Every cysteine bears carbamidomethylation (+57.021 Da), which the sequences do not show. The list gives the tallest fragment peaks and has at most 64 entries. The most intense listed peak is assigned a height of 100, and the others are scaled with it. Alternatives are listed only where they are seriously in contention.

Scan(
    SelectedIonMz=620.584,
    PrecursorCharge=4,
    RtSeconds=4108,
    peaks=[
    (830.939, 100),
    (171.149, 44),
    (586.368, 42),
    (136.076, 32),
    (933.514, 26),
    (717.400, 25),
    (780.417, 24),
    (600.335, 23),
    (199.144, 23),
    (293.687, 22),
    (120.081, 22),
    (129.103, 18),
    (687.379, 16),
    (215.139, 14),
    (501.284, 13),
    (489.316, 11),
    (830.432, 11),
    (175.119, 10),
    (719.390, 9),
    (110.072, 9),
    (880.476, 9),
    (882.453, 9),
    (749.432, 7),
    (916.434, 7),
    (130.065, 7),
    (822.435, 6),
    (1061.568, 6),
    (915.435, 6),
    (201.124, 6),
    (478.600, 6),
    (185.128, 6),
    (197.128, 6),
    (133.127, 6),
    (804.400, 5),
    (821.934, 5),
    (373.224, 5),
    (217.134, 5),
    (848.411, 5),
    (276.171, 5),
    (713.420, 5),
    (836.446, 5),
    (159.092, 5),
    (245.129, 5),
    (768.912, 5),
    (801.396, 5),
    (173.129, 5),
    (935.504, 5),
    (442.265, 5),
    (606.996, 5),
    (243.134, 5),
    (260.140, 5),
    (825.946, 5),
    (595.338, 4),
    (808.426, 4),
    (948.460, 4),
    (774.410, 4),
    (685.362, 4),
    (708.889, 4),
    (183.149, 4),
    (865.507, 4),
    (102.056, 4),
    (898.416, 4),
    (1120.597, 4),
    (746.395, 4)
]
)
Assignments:
- 102.056: a1
- 120.081: immonium F
- 136.076: immonium Y
- 159.092: immonium W
- 175.119: y1
- 215.139: a2
- 243.134: b2
- 293.687: y5++
- 373.224: int. PFK
- 478.600: y12+++
- 489.316: y4
- 501.284: int. PFKQ
- 586.368: y5
- 595.338: y10++
- 685.362: int. PFKQPS
- 708.889: y12-NH3++
- 717.400: y12++
- 746.395: y18+++
- 749.432: y6
- 801.396: b6-H2O
- 822.435: b13++
- 915.435: b7-H2O
- 916.434: b7-H2O isotope
- 933.514: y8
- 1061.568: y9
Candidate peptides:
  ELFKDWNIPFKQPSYPSVKR (99%)
Theoretical neutral mass: 2478.3060 Da | Backbone bonds with an ion: 10 of 19 | Protein match: MKI67 FHA domain-interacting nucleolar phosphoprotein (NIFK, Q9BYG3) | Location: 129-148 | Protein's organism: Homo sapiens | Observed mass: 2478.307 Da | Order not fixed by the main ion series: E1-L2, F3-I8, P9-F10, S17-K19

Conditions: The sample under study is from Homo sapiens. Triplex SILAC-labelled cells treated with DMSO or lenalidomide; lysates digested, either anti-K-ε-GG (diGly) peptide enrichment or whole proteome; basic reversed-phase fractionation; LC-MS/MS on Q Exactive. Sample conditions: extract: whole proteome; method: triplex SILAC (light/medium/heavy), basic reversed-phase fractionation, Q Exactive; silac mix: light DMSO, medium lenalidomide 1 uM, heavy lenalidomide 10 uM; fraction: 06. Digestion enzyme: trypsin. Which fragmentation method? HCD.